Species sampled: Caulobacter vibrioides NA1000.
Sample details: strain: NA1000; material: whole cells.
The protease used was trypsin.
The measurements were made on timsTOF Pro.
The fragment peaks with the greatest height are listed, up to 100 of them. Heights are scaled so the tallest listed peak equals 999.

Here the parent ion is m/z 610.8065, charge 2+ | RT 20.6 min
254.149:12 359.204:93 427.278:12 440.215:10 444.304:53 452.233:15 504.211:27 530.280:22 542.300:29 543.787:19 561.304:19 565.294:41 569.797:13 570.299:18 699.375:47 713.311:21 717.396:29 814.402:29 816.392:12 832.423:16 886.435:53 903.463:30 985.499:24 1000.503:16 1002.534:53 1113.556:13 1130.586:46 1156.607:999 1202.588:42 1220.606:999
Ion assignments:
y3 +LRR: 444.304
y6 +SAD: 717.396
y6^2: 359.204
y7 +D: 832.423
y8 +A: 903.463
y8^2: 452.233
y9 +V: 1002.534
b5: 504.211
y3-NH3: 427.278
y4-NH3: 542.300
y7-H2O: 814.402
y8-NH3: 886.435
y9-NH3: 985.499
b3-CH4SO: 254.149
b5-CH4SO: 440.215
b8-CH4SO: 713.311
precursor: 1220.606
Match: AM[+15.9949]VADSADLRR
Confidence in the match: near certain
Other contenders: n/a
Modified residues: oxidation on M2
Calculated mass: 1219.5979 Da
Precursor error: +0.4 ppm
Share of listed intensity explained: 54%
Bond coverage: 5 of 10
Precursor neutral mass: 1219.598 Da